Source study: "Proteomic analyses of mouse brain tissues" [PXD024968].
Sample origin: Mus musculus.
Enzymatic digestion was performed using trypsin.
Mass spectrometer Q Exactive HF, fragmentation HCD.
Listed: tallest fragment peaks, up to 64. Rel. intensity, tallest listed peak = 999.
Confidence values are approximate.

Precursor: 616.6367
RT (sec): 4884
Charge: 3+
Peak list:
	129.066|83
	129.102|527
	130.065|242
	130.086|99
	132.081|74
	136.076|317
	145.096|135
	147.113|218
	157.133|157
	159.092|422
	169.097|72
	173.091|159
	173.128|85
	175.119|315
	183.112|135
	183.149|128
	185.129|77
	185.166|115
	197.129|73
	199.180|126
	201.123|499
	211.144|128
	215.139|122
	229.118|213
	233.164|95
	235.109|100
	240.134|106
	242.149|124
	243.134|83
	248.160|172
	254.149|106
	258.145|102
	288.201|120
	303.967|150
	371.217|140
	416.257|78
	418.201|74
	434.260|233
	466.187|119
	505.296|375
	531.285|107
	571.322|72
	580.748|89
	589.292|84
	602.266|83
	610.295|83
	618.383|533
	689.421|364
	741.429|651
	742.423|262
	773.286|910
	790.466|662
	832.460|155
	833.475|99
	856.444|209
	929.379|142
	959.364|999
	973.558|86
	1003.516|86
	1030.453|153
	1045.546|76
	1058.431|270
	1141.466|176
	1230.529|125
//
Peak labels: 147.113 (y1 +K); 248.160 (y2 +T); 434.260 (y4 +SV); 505.296 (y5 +A); 618.383 (y6 +L); 689.421 (y7 +A); 790.466 (y8 +T); 773.286 (b7); 959.364 (b8 +W); 1058.431 (b9 +V); 1230.529 (b11 +TA); 129.102 (y1-H2O); 130.086 (y1-NH3); 1141.466 (b10-H2O); 145.096 (internal TA-CO); 157.133 (internal AL-CO); 173.091 (internal TA); 173.128 (internal VT-CO); 183.112 (internal VT-H2O); 185.129 (internal AL); 201.123 (internal VT); 240.134 (internal ASV-H2O); 258.145 (internal ASV); 159.092 (imm(W))
Shortlist:
* C[Pyro-carbamidomethyl]DVSRGDWVTALASVTK	likely, 65%
* other	long shot, 35%
Measured neutral mass: 1846.888 Da